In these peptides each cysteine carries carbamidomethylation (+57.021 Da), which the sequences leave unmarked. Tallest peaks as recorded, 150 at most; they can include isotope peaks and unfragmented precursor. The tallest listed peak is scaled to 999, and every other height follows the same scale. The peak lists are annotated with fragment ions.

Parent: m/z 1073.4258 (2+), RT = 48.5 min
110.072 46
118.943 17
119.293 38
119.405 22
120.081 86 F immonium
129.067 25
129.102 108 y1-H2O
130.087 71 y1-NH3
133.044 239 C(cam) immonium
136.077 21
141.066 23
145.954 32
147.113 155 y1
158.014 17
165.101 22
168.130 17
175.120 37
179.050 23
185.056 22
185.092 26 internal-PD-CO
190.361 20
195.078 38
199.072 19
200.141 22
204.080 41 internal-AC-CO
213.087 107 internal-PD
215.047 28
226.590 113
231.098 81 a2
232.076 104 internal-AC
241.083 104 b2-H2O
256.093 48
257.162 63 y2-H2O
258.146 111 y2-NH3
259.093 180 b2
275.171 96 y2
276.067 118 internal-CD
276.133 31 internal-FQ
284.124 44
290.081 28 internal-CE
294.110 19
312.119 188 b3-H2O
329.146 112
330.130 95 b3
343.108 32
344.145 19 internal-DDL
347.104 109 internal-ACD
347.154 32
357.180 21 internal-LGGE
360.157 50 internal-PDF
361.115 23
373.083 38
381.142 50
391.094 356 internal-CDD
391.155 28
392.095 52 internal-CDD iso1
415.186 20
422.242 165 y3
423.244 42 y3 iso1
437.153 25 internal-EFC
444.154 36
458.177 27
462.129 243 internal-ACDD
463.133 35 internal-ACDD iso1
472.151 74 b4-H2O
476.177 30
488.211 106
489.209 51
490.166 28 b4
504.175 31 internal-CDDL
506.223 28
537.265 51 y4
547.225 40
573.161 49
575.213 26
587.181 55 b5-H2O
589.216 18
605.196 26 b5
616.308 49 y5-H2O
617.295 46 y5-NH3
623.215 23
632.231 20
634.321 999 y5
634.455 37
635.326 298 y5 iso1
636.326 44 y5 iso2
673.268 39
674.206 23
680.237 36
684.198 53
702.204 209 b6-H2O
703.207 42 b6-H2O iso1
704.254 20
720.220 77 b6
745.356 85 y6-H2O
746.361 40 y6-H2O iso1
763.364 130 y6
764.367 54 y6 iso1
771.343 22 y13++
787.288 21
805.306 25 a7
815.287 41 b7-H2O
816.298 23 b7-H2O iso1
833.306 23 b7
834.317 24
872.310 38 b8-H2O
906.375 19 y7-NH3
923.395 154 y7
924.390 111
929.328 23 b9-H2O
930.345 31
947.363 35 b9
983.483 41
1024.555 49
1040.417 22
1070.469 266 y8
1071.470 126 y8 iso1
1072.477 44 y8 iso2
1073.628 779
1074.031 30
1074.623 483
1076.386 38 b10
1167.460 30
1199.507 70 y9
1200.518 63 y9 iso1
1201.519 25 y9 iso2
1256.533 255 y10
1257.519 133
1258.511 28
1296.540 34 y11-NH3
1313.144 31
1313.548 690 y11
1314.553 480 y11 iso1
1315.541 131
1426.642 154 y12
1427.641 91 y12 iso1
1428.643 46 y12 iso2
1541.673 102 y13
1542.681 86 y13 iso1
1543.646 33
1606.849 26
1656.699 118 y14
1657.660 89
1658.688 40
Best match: EEACDDLGGEFCEPDFQK (confident, 99%)
Precursor mass error: +3.1 ppm | Share of listed intensity explained: 69% | Bonds covered: 16 of 17 | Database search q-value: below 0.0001 | Stretches of unproven order: none

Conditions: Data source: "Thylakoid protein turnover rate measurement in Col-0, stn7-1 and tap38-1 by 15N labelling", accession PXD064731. Derived from Arabidopsis thaliana. Sample conditions: strain: Col-0; genotype: wild type; treatment: 15N metabolic labelling. The protein sample was treated with trypsin for digestion. Precursors were fragmented using HCD; instrument: Orbitrap Exploris 240.